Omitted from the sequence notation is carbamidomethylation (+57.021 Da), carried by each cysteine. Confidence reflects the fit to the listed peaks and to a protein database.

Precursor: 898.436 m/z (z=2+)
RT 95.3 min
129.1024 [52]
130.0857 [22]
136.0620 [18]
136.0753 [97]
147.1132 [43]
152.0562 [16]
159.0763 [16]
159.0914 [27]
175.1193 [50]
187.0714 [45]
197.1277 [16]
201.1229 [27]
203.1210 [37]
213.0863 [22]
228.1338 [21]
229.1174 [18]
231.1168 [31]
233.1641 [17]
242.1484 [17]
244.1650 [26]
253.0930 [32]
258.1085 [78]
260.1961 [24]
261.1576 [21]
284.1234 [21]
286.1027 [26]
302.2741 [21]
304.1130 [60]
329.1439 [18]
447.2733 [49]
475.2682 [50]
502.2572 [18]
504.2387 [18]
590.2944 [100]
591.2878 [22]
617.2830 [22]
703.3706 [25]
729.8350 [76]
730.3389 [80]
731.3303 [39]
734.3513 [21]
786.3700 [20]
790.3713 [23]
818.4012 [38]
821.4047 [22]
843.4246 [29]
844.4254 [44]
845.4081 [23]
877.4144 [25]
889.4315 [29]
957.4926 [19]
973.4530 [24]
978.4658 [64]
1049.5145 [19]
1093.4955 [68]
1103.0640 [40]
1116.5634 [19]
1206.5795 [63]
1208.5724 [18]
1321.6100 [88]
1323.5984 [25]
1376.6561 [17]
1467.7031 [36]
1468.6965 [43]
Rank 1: (-17.03)-QLLHDLDTSYSAFFR
Conf.: confident
Mods: cyclisation to pyroglutamate on the N-terminus
Elemental formula: C83H118N20O25
Intensity explained: 46%
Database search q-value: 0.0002
Stretches of unproven order: Q1-L2, S9-F14
Assigned peaks:
136.08	Y immonium
175.12	y1
197.13	a2
286.10	internal DTS-18
304.11	internal DTS
447.27	a4
475.27	b4
590.29	b5
703.37	b6
729.84	y12(2+)
730.34	y12(2+) 13C
786.37	y13(2+)
818.40	b7
877.41	y7
889.43	precursor-18(2+)
978.47	y8
1093.50	y9
1206.58	y10
1321.61	y11
Further peaks fit a co-eluting peptide: DAAAPSSFLDGLFGGGGEK (2+), giving y1 147.11, b2 187.07, b3 258.11, b4 329.14, y6 504.24, y15 1467.70

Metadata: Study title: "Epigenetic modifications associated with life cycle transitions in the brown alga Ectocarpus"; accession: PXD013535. Organism(s): Ectocarpus siliculosus. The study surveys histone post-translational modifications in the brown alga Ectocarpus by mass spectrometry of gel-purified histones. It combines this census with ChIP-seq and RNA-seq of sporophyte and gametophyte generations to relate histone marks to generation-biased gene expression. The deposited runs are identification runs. Recorded for this sample: strain: Ec32; material: histones from isolated nuclei; extract: acid-extracted histones, SDS-PAGE gel band, protease digest. The proteins underwent trypsin digestion. The instrument was Q Exactive HF-X, and the fragmentation method was HCD.